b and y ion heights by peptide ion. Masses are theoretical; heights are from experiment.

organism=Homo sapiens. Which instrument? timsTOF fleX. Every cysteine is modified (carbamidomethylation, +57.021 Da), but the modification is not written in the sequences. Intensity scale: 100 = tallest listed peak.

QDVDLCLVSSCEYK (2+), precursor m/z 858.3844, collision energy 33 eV
244.0928 (7.4) <b2>; 310.1761 (59.8) <y2>; 343.1612 (36.1) <b3>; 439.2187 (52.4) <y3>; 458.1881 (49.2) <b4>; 571.2722 (57.4) <b5>
599.2494 (41.0) <y4>; 686.2814 (100.0) <y5>; 731.3029 (59.8) <b6>; 773.3134 (53.3) <y6>; 844.3869 (41.0) <b7>; 872.3818 (62.3) <y7>
943.4553 (41.0) <b8>; 985.4659 (33.6) <y8>; 1030.4874 (23.8) <b9>; 1145.4966 (29.5) <y9>; 1373.6075 (36.1) <y11>; 1472.6760 (21.3) <y12>

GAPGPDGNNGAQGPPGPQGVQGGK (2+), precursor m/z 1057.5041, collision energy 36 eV
283.1401 (15.0) <b4>; 488.2827 (100.0) <y5>; 545.3042 (58.3) <y6>; 770.4155 (83.3) <y8>; 924.4897 (16.7) <y10>; 1036.4442 (88.3) <b12>
1287.5713 (81.7) <b15>; 1448.7241 (15.0) <y16>

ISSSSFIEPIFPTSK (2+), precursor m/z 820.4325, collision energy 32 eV
432.2453 (55.5) <y4>; 579.3137 (27.7) <y5>; 609.2878 (100.0) <b6>; 722.3719 (82.5) <b7>; 789.4505 (56.2) <y7>; 918.4931 (27.7) <y8>
948.4673 (34.3) <b9>; 1031.5771 (16.8) <y9>

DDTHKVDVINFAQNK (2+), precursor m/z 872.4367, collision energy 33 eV
597.2627 (55.7) <b5>; 696.3311 (100.0) <b6>; 933.5153 (51.1) <y8>; 1023.5106 (25.2) <b9>; 1048.5422 (16.0) <y9>; 1147.6106 (56.5) <y10>

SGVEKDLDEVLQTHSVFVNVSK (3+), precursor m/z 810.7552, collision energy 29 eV
373.1718 (31.6) <b4>; 616.2937 (20.4) <b6>; 693.3930 (60.2) <y6>; 729.3777 (9.2) <b7>; 819.9021 (58.2) <b15++>; 1016.5524 (41.8) <y9>
1049.5262 (62.3) <b19++>; 1099.0604 (81.6) <b20++>; 1142.5764 (100.0) <b21++>

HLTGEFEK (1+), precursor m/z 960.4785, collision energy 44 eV
538.2620 (54.4) <b5>; 609.2878 (64.6) <y5>; 685.3304 (94.9) <b6>; 710.3356 (100.0) <y6>; 814.3730 (29.1) <b7>; 823.4196 (93.7) <y7>

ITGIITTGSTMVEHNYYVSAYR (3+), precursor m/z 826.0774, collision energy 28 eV
385.2445 (30.6) <b4>; 498.3286 (86.1) <b5>; 599.3763 (77.8) <b6>; 888.9041 (100.0) <y15++>; 939.4280 (72.2) <y16++>; 989.9518 (69.4) <y17++>
1131.5466 (95.8) <y20++>

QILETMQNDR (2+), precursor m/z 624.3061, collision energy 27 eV
532.2474 (59.2) <y4>; 663.2879 (97.4) <y5>; 764.3356 (100.0) <y6>; 893.3782 (88.1) <y7>; 1006.4622 (60.5) <y8>; 1119.5463 (13.2) <y9>

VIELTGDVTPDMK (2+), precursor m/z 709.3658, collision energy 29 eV
342.2024 (73.4) <b3>; 490.2330 (67.9) <y4>; 556.3341 (78.0) <b5>; 591.2807 (87.2) <y5>; 613.3555 (41.3) <b6>; 690.3491 (64.2) <y6>
805.3760 (48.6) <y7>; 827.4509 (70.7) <b8>; 862.3975 (78.0) <y8>; 963.4452 (30.3) <y9>; 1076.5293 (23.9) <y10>; 1205.5718 (100.0) <y11>

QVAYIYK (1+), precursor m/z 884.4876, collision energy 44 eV
310.1761 (80.2) <y2>; 423.2602 (51.2) <y3>; 462.2347 (100.0) <b4>; 575.3188 (94.2) <b5>; 586.3235 (79.1) <y4>; 657.3607 (43.0) <y5>
738.3821 (24.4) <b6>

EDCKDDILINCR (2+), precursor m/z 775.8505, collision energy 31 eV
562.2766 (100.0) <y4>; 675.3607 (55.0) <y5>; 876.3404 (63.8) <b7>; 903.4717 (100.0) <y7>; 1018.4986 (12.5) <y8>